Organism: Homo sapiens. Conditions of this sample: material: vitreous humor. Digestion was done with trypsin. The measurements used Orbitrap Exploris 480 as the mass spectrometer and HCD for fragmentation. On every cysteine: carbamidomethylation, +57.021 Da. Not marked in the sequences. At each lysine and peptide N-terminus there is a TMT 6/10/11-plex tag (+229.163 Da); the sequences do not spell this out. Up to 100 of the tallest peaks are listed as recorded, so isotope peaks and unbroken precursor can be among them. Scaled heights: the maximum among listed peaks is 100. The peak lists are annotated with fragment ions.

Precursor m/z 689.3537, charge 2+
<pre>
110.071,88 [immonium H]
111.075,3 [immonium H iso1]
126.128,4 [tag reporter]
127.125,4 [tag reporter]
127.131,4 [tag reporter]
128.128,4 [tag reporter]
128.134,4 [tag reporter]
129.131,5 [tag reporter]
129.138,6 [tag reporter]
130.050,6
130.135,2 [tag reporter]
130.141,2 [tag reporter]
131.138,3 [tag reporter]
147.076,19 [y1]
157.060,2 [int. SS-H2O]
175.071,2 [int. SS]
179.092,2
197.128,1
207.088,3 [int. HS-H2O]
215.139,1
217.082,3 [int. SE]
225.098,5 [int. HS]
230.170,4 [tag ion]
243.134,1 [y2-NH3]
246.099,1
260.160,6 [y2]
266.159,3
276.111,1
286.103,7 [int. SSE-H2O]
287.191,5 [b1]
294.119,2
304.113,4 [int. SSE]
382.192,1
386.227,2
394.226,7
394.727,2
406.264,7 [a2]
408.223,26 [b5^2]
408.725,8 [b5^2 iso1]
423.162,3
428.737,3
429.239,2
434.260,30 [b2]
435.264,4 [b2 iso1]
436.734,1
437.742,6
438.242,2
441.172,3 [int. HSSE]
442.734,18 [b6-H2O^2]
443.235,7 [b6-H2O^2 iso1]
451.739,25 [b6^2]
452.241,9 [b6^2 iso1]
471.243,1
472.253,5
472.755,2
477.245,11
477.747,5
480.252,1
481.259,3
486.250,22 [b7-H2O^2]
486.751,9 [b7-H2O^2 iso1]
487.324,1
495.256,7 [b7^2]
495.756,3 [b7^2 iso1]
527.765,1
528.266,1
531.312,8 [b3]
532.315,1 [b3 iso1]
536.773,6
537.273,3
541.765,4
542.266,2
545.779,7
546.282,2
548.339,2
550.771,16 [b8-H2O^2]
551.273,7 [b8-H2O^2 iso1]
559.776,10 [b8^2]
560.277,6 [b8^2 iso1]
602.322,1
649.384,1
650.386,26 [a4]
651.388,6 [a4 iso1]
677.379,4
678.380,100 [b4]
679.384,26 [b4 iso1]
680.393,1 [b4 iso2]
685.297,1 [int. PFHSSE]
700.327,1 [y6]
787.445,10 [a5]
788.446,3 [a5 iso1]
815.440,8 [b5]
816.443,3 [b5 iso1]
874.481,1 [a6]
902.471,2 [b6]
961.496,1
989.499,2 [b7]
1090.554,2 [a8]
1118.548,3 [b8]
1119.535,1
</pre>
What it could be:
  GFPFHSSEIQ, probability 0.99
Modifications: only the fixed ones; Cleavages seen: 9 of 9; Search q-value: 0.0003; Protein match: Amyloid beta precursor like protein 1 (APLP1, P51693); Residues: 557-566; Species: Homo sapiens; Observed mass: 1376.693 Da; Stretches of unproven order: none